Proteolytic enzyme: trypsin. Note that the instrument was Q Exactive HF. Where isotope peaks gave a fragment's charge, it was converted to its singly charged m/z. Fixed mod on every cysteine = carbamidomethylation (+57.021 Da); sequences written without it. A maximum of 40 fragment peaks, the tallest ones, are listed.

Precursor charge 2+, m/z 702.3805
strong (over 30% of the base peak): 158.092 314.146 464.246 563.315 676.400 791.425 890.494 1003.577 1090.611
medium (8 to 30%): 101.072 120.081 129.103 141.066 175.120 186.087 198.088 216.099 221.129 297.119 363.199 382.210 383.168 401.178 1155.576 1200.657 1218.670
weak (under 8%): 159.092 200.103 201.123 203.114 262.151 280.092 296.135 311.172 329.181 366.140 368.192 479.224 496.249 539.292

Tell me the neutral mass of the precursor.
The neutral mass is 1402.746 Da, from (m/z − 1.00728) × 2.

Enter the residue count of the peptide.
A total of 13 residues.

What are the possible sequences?
NAQSLVDLVTTSR, 0.99

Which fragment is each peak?
101.072 (imm(Q)); 158.092 (a(2)); 175.120 (y(1)); 186.087 (b(2)); 198.088 (int. QS-H2O); 200.103 (int. AQ); 201.123 (int. SL); 216.099 (int. QS); 262.151 (y(2)); 296.135 (b(3)-H2O); 297.119 (b(3)-NH3); 311.172 (int. QSL-H2O); 314.146 (b(3)); 329.181 (int. QSL); 363.199 (y(3)); 383.168 (b(4)-H2O); 401.178 (b(4)); 464.246 (y(4)); 496.249 (b(5)-H2O); 563.315 (y(5)); 676.400 (y(6)); 791.425 (y(7)); 890.494 (y(8)); 1003.577 (y(9)); 1090.611 (y(10)); 1200.657 (y(11)-H2O); 1218.670 (y(11))

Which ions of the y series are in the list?
y1, y2, y3, y4, y5, y6, y7, y8, y9, y10 and y11.

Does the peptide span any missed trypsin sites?
It has none.